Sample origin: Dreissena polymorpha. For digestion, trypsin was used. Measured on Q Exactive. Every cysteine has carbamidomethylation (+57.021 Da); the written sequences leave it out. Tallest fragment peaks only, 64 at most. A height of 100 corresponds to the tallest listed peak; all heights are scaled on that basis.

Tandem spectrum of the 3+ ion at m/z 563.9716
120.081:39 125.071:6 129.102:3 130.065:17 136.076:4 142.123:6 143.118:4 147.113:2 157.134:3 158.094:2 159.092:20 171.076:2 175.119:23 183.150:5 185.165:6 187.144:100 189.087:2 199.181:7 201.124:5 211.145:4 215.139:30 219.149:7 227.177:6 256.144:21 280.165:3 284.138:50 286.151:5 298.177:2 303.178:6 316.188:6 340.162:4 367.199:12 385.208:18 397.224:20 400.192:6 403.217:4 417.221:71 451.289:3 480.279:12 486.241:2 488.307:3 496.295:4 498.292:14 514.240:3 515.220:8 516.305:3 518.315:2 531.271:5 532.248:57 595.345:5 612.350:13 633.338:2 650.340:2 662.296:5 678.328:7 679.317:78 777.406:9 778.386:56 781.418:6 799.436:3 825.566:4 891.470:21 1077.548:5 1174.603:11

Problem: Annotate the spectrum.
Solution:
175.119 y1
303.178 y2
417.221 y3
532.248 y4
679.317 y5
340.162 y5²⁺
778.386 y6
891.470 y7
1077.548 y8
1174.603 y9
215.139 b2
316.188 b3
403.217 b4
516.305 b5
799.436 b7
158.094 y1-NH3
286.151 y2-NH3
400.192 y3-NH3
514.240 y4-H2O
515.220 y4-NH3
662.296 y5-NH3
298.177 b3-H2O
385.208 b4-H2O
498.292 b5-H2O
595.345 b6-H2O
187.144 a2
488.307 a5
171.076 int TS-H2O
183.150 int IP-CO
189.087 int TS
201.124 int SI
211.145 int IP
256.144 int PW-CO
284.138 int PW
397.224 int IPW
496.295 int PWIV
120.081 imm. F
159.092 imm. W

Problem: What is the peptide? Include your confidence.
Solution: TITSIPWIVFN(+0.98)NQR, probability 99%

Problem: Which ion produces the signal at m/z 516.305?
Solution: m/z: 516.305 | Ion: b5 | Description: the first 5 residues (TITSI), charge 1+

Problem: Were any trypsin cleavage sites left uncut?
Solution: None.

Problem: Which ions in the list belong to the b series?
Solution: b2, b3, b4, b5 and b7.

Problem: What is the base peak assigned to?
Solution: At m/z 187.144 the ion is a2, which denotes the first 2 residues (TI), charge 1+, minus CO.